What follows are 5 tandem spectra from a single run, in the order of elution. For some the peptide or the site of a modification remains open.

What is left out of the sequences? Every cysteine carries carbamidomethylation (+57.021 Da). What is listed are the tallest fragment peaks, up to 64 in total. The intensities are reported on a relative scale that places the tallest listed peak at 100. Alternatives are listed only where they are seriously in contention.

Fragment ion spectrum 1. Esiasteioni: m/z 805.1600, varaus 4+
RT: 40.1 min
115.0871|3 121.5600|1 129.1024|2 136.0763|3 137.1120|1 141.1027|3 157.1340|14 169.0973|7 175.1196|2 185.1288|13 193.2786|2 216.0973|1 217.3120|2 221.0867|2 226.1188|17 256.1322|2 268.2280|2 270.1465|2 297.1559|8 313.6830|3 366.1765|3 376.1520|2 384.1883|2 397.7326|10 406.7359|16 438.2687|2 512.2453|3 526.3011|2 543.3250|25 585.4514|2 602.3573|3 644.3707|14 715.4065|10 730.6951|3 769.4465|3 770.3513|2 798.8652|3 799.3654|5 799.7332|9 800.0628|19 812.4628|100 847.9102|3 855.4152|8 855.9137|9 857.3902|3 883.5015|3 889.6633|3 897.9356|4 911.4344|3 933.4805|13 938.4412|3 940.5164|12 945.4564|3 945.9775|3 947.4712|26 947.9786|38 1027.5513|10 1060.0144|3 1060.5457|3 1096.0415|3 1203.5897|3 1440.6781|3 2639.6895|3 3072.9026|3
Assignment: ALLGTVNGGPQHWHDGPGVPQ[+0.9840]ASGAPATPSALR, probability 55%; alternatively ALLGTVN[+0.9840]GGPQHWHDGPGVPQASGAPATPSALR, probability 30%
Localization is not certain.
Precursor neutral mass: 3216.611 Da
Fragment ions (top candidate): AP-CO internal 141.10, a2 157.13, AP internal 169.10, y1 175.12, b2 185.13, ASG internal 216.10, PQ internal 226.12, PAT internal 270.15, GAPA internal 297.16, y6-H2O 2+ 313.68, y8-H2O 2+ 397.73, y8 2+ 406.74, b5-H2O 438.27, y5-NH3 526.30, y5 543.33, y6 644.37, y7 715.41, y8 812.46, y9 883.50, b18 2+ 897.94, y10 940.52, b19 2+ 947.47, b19 2+ isotope 947.98, y11 1027.55, b22 2+ 1096.04, b25 2+ 1203.59

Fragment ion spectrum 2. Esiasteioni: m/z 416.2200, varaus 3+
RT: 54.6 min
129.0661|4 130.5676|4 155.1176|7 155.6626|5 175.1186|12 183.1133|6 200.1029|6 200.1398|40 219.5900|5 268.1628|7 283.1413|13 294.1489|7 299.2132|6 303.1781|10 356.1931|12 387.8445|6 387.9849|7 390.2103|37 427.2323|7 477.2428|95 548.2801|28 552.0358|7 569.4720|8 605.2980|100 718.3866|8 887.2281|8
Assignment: NIQATLGASSQR isolated at M+1, probability 90%
Monoisotopic mass: 1244.6473 Da
Intensity explained: 80%
Precursor neutral mass: 1245.638 Da (M+1 peak)
Fragment ions: GA internal 129.07, y1 175.12, QA internal 200.10, a2 200.14, y6-H2O 2+ 294.15, y2 303.18, b3 356.19, y3 390.21, b4 427.23, y4 477.24, y5 548.28, y6 605.30, y7 718.39

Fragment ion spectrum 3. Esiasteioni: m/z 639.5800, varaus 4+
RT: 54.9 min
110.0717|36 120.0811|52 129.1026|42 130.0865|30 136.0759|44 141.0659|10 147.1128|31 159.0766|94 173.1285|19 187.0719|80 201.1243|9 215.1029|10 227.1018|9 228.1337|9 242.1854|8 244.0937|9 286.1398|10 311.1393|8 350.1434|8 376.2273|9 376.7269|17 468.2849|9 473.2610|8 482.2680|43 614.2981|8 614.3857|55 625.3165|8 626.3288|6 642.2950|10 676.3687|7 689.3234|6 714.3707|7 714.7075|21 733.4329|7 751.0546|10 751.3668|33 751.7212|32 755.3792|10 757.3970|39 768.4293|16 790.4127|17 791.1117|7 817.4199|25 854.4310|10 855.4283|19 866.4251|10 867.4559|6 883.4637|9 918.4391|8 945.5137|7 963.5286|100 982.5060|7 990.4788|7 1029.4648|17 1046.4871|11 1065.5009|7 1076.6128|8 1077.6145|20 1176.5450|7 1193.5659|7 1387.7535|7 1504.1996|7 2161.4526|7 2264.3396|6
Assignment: DAVQDFLHEIYFLPDHPELKK isolated at M+1, probability 90%
Monoisotopic mass: 2553.2904 Da
Intensity explained: 65%
Precursor neutral mass: 2554.291 Da (M+1 peak)
Fragment ions: immonium H 110.07, immonium F 120.08, y1-H2O 129.10, y1-NH3 130.09, immonium Y 136.08, y1 147.11, a2 159.08, b2 187.07, PE internal 227.10, VQ internal 228.13, LK internal 242.19, QD internal 244.09, b3 286.14, YF internal 311.14, PDH internal 350.14, y6 2+ 376.23, y6 2+ isotope 376.73, PELK internal 468.28, y8-H2O 2+ 473.26, y8 2+ 482.27, y5 614.39, PDHPEL internal 689.32, y17 3+ 714.37, y17 3+ isotope 714.71, y6-H2O 733.43, y14 2+ 883.46, y8-H2O 945.51, y8 963.53, y9 1076.61, y9 isotope 1077.61

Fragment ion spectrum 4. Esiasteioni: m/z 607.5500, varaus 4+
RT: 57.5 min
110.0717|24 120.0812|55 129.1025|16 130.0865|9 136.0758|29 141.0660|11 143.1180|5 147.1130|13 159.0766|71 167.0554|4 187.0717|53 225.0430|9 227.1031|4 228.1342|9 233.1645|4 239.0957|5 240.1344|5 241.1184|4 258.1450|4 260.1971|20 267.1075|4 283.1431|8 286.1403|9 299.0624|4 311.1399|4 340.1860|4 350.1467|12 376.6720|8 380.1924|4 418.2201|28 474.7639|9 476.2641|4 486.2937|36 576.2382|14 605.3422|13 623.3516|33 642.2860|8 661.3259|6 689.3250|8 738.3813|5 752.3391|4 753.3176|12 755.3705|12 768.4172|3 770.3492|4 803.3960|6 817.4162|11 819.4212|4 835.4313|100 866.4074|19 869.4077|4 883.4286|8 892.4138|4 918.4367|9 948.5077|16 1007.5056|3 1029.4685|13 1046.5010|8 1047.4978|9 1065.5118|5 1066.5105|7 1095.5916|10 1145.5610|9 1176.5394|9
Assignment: DAVQ[+0.9840]DFLHEIYFLPDHPELK, probability 75%; alternatively DAVQDFLHEIYFLPDHPELK isolated at M+1, probability 20%
The 1 Da shift has two readings: isotope or deamidation.
Precursor neutral mass: 2426.171 Da
Fragment ions (top candidate): immonium H 110.07, immonium F 120.08, y1-H2O 129.10, y1-NH3 130.09, immonium Y 136.08, y1 147.11, a2 159.08, b2 187.07, PE internal 227.10, a3 258.15, y2 260.20, HE internal 267.11, YF-CO internal 283.14, b3 286.14, YF internal 311.14, PEL internal 340.19, PDH internal 350.15, LHE internal 380.19, y7 2+ 418.22, y8 2+ 474.76, y4 486.29, PDHPE internal 576.24, y5-H2O 605.34, y5 623.35, PDHPEL internal 689.33, y6 738.38, y7-H2O 817.42, y13 2+ 819.42, y7 835.43, y8 948.51, y9 1095.59

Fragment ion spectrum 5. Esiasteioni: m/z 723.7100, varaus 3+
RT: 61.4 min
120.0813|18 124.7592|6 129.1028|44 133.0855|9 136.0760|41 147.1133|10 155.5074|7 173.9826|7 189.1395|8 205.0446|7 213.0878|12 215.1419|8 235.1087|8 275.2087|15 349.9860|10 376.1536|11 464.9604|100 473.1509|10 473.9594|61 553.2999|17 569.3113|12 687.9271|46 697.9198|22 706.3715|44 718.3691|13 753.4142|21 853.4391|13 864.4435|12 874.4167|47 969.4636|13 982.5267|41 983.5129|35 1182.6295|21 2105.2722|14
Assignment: KVDSLSEDISLTQSIYDKK, probability 90%
Monoisotopic mass: 2168.1212 Da
Intensity explained: 35%
Precursor neutral mass: 2168.108 Da
Fragment ions: y1-H2O 129.10, immonium Y 136.08, y1 147.11, y2 275.21, y4 553.30, y6 753.41, y7-NH3 864.44, b8 874.42, y8 982.53, y10 1182.63

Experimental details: Origin (species): Homo sapiens. Proteolysis: trypsin. Precursor fragmentation: HCD.